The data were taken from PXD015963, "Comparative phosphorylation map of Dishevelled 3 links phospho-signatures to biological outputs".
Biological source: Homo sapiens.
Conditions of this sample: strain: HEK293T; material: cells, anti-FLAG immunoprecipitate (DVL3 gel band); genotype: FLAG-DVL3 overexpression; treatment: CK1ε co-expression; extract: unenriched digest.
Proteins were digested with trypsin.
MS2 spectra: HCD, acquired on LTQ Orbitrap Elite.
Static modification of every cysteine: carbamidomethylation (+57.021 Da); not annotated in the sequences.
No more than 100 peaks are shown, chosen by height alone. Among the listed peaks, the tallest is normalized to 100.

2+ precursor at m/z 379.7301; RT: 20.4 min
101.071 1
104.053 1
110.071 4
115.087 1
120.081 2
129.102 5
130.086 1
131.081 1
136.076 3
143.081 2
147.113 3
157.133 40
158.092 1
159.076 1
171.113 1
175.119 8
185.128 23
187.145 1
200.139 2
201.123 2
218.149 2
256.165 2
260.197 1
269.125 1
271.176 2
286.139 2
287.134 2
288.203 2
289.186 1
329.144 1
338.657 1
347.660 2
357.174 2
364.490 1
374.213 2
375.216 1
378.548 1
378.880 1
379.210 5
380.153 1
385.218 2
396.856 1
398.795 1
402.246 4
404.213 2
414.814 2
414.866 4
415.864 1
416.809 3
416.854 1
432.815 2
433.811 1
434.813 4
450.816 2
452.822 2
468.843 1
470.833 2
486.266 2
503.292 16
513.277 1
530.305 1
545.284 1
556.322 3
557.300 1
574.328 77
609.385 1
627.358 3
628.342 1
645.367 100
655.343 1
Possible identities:
1) IAATNIR: 0.99
PTMs: none
Elemental formula: C32H59N11O10
Calculated mass: 757.4446 Da
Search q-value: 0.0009
Source protein: RNA cytidine acetyltransferase (NAT10, Q9H0A0)
Location: 97-103
Organism: Homo sapiens
Peptide ends: one end was not made by the enzyme
Residues the ladder does not order: none
Peak annotations:
- 175.119: y1
- 288.203: y2
- 402.246: y3
- 503.292: y4
- 574.328: y5
- 645.367: y6
- 185.128: b2
- 256.165: b3
- 158.092: y1-NH3
- 271.176: y2-NH3
- 385.218: y3-NH3
- 486.266: y4-NH3
- 556.322: y5-H2O
- 557.300: y5-NH3
- 627.358: y6-H2O
- 628.342: y6-NH3
- 157.133: a2
- 115.087: int. AA-CO
- 143.081: int. AA
- 269.125: int. ATN-H2O
- 287.134: int. ATN